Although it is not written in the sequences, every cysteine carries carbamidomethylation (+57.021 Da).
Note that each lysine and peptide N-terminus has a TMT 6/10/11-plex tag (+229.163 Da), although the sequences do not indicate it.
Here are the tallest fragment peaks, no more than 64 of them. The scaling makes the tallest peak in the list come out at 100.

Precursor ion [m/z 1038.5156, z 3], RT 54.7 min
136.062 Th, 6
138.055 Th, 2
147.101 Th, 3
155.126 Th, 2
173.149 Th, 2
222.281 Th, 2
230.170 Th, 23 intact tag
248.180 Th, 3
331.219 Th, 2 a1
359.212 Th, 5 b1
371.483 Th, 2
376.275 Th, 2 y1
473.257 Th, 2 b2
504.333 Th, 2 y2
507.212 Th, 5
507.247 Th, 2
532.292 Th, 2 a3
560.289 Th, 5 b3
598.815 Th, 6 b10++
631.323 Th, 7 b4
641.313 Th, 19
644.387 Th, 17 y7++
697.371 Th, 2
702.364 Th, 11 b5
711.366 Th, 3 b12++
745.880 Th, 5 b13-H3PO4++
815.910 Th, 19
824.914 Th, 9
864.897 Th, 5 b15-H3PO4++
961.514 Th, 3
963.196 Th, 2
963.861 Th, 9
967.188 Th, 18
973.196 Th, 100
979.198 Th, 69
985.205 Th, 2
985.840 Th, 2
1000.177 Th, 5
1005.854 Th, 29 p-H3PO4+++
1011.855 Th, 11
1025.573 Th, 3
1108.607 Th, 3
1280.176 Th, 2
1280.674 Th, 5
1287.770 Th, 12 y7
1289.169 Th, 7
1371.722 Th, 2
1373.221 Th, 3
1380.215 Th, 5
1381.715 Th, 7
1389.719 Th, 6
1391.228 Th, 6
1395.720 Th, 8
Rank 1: ENSAAPSPGRPQS(+79.97)AS(+79.97)PAKEEQK
Confidence: 0.55
Not ruled out: ENSAAPS(+79.97)PGRPQSAS(+79.97)PAKEEQK, 0.40
These differ only in where the modification sits.
Protein: Paralemmin-1 (Palm, Q9Z0P4) | Residues: 110-131 | Taxon: Mus musculus | Observed mass: 3112.525 Da

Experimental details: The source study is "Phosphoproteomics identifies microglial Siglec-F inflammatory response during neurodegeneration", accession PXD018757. Sample: Mus musculus. Conditions of this sample: method: TMT labelled, phosphopeptide enrichment, LC-MS/MS. Proteins were subjected to digestion with trypsin. Fragmented using HCD.